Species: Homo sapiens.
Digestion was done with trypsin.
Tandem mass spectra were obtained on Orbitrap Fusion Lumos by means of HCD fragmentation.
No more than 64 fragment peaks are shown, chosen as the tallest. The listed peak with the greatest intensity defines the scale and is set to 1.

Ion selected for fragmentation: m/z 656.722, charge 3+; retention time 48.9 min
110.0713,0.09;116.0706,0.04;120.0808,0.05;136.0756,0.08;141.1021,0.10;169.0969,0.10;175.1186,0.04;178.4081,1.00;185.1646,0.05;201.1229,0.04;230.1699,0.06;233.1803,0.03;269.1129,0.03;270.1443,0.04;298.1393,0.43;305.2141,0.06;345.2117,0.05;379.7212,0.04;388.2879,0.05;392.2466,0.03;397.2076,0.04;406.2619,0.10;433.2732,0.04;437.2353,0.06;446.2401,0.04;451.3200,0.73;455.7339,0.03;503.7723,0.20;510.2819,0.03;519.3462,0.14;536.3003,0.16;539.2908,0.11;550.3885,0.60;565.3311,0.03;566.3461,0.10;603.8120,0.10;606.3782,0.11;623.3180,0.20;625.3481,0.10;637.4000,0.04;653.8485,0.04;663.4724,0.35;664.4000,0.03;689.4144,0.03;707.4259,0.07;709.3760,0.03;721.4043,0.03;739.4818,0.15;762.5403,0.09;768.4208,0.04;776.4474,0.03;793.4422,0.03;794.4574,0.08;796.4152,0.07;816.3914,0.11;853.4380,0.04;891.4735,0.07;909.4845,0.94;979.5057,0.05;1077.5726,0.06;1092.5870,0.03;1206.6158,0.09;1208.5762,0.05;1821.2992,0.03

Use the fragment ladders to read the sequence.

The uncharged mass of the precursor at m/z 656.722 (3+) is 1967.144 Da.

y series, read from the C-terminus, starting from water plus a proton (19.018):
y1 451.3200: +432.3022 = K(+304.21)
y2 550.3885: +99.0685 = V
y3 663.4724: +113.0839 = L/I
y4 762.5403: +99.0679 = V
From the final y ion to the whole peptide (MH+): 1205.61 = an unresolved gap

Series: b; read from: N-terminus; start: a proton (1.007):
b1 406.2619: +405.2546 = T with the terminal +304.21
b2 519.3462: +113.0843 = L/I
b3 606.3782: +87.0320 = S
b4 707.4259: +101.0477 = T
b5 794.4574: +87.0315 = S
b6 909.4845: +115.0271 = D
b8 1077.5726: +168.0881 = a gap that could be A + P
b9 1206.6158: +129.0432 = E

Partial sequence: (tmtpro)-TLSTSD{168.0881}EVLVK(tmtpro). Mass does not tell L from I, so L stands for either.

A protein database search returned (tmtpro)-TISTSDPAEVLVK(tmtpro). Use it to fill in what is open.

168.0881 Da is PA, whose residues add up to 168.090.
Its calculated mass is 1967.144 Da, and the precursor gives 1967.144.

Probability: 99%
Peak assignments: y1 at 451.3200, y2 at 550.3885, y3 at 663.4724, y4 at 762.5403, b1 at 406.2619, b2 at 519.3462, b3 at 606.3782, b4 at 707.4259, b5 at 794.4574, b6 at 909.4845, b8 at 1077.5726, b9 at 1206.6158, b4-H2O at 689.4144, b5-H2O at 776.4474, b6-H2O at 891.4735, internal PA-CO at 141.1021, internal PA at 169.0969, internal IS at 201.1229, internal PAE at 298.1393, internal PAEV at 397.2076, tag ion at 305.2141